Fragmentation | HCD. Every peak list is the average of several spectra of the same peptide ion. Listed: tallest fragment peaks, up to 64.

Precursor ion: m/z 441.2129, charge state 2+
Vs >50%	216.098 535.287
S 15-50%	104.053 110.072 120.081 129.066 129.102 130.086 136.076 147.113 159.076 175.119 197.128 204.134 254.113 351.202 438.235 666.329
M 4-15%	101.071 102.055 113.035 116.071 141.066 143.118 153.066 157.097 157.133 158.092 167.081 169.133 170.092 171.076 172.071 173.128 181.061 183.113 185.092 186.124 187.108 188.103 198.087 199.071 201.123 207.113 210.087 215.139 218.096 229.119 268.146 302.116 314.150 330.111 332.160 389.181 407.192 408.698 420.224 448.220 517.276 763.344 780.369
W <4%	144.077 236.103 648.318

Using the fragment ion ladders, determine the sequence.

From precursor m/z 441.2129 and charge 2+, the neutral mass comes to 880.411 Da.

In the y series, reading runs from the C-terminus and begins at water plus a proton (19.018):
y1 147.113: +128.095 = K
y2 204.134: +57.021 = G
y3 351.202: +147.068 = F
y4 438.235: +87.033 = S
y5 535.287: +97.052 = P
y6 666.329: +131.042 = M
y7 780.369: +114.040 = N
Delta (MH+ - last y): 101.05 = T

Peptide match TNMPSFGK; calc. mass 880.411 Da.

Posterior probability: 99%
Annotated peaks: {"b2": 216.098, "y5": 535.287, "imm(F)": 120.081, "y1-H2O": 129.102, "y1": 147.113, "y3": 351.202, "y2": 204.134, "y4": 438.235, "y6": 666.329, "y1-NH3": 130.086, "imm(M)": 104.053, "b2-NH3": 199.071, "a2": 188.103, "PS internal": 185.092, "PSF-H2O internal": 314.150, "y2-H2O": 186.124, "b2-H2O": 198.087, "PS-H2O internal": 167.081, "y5-H2O": 517.276, "b3-NH3": 330.111, "PSF internal": 332.160, "PSFG internal": 389.181, "y7-NH3": 763.344, "y2-NH3": 187.108, "PS-CO internal": 157.097, "y5++": 268.146, "y4-H2O": 420.224, "y7": 780.369, "y6-H2O": 648.318}